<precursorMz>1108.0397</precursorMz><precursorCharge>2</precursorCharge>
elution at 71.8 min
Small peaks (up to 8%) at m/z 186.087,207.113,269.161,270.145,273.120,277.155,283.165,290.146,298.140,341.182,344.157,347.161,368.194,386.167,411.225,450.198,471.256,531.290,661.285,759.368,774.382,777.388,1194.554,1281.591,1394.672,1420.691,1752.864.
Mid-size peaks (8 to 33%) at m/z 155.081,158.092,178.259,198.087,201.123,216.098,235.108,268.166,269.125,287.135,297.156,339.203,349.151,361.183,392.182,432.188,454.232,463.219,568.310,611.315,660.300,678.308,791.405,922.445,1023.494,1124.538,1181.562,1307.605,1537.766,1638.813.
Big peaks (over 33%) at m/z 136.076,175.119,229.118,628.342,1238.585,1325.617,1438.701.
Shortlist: {"DLYANTVLSGGTTMYPGIADR": 0.50, "DLYANTVLSGGTTMYPGLADR": 0.50}
Assignments, assuming the first: 136.076 [imm(Y)]; 155.081 [internal PG]; 158.092 [y1-NH3]; 175.119 [y1]; 186.087 [internal AN]; 198.087 [internal NT-H2O]; 201.123 [a2]; 207.113 [internal YA-CO]; 216.098 [internal NT]; 229.118 [b2]; 235.108 [internal YA]; 268.166 [internal PGI]; 269.125 [internal ANT-H2O]; 273.120 [y2-NH3]; 277.155 [internal LY]; 287.135 [internal ANT]; 290.146 [y2]; 339.203 [internal PGIA]; 344.157 [y3-NH3]; 349.151 [internal YAN]; 361.183 [y3]; 392.182 [b3]; 450.198 [internal YANT]; 454.232 [internal PGIAD]; 463.219 [b4]; 531.290 [y5]; 611.315 [y6-NH3]; 628.342 [y6]; 660.300 [b6-H2O]; 661.285 [b6-NH3]; 678.308 [b6]; 759.368 [b7-H2O]; 774.382 [y7-NH3]; 791.405 [y7]; 922.445 [y8]; 1023.494 [y9]; 1124.538 [y10]; 1181.562 [y11]; 1238.585 [y12]; 1307.605 [y13-H2O]; 1325.617 [y13]; 1420.691 [y14-H2O]; 1438.701 [y14]; 1537.766 [y15]; 1638.813 [y16]; 1752.864 [y17]

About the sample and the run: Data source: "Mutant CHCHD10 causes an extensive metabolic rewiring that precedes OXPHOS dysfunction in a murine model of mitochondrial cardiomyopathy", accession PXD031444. The sample under study is from Mus musculus. Sample details: material: heart. Proteolytic enzyme: trypsin. These are HCD spectra acquired on Orbitrap Fusion Lumos.